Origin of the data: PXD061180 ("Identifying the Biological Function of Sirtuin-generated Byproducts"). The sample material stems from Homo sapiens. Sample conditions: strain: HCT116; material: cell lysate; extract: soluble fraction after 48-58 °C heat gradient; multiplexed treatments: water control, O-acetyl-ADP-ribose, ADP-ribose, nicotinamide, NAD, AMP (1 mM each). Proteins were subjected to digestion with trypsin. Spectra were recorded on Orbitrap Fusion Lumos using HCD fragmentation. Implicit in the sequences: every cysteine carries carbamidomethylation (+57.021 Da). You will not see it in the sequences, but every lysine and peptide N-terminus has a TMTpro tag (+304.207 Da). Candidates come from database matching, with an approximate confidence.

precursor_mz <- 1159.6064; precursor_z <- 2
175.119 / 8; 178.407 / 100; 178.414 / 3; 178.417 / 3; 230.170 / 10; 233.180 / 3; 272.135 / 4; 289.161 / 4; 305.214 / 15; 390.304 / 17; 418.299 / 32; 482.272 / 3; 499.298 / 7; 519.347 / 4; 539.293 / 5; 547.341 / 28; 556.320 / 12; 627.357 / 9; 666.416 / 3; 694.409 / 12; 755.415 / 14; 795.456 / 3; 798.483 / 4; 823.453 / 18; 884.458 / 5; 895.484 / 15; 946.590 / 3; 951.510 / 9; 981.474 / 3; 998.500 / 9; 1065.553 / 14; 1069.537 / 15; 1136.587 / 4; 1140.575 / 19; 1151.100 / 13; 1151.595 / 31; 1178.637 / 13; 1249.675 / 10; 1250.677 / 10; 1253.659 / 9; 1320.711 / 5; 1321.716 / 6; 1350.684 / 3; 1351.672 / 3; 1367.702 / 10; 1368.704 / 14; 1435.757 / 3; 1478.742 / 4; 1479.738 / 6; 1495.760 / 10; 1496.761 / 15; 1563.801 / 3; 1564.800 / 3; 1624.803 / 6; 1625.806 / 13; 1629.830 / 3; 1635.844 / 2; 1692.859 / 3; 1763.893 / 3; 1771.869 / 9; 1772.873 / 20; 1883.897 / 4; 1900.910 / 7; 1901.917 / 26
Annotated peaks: {"y1": 175.119, "y2": 289.161, "y4": 499.298, "y5": 556.320, "y6": 627.357, "y7": 755.415, "y8": 884.458, "y9": 998.500, "y10": 1069.537, "y11": 1140.575, "y12": 1253.659, "y13": 1367.702, "y14": 1495.760, "y15": 1624.803, "y16": 1771.869, "y17": 1900.910, "b1": 418.299, "b2": 547.341, "b3": 694.409, "b4": 823.453, "b5": 951.510, "b6": 1065.553, "b7": 1178.637, "b8": 1249.675, "b9": 1320.711, "b11": 1563.801, "y2-NH3": 272.135, "y4-NH3": 482.272, "y5-NH3": 539.293, "y9-NH3": 981.474, "y13-NH3": 1350.684, "y14-NH3": 1478.742, "y17-NH3": 1883.897, "a1": 390.304, "a2": 519.347, "a3": 666.416, "a4": 795.456, "precursor-NH3(2+)": 1151.100, "intact tag": 305.214, "precursor-NH3(2+) M+1": 1151.595, "b8 M+1": 1250.677, "b9 M+1": 1321.716, "y13 M+1": 1368.704, "y14-NH3 M+1": 1479.738, "y14 M+1": 1496.761, "b11 M+1": 1564.800}
Candidates, best first:
* IEFEQNLAANEQAGPINR - 99%
Mods: only the fixed ones; Formula: C94[13C]7H161N27[15N]2O33; Explained intensity: 68%; Backbone bonds with an ion: 16 of 17; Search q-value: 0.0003; Protein's organism: Homo sapiens; Measured neutral mass: 2317.198 Da; Stretches of unproven order: P15-I16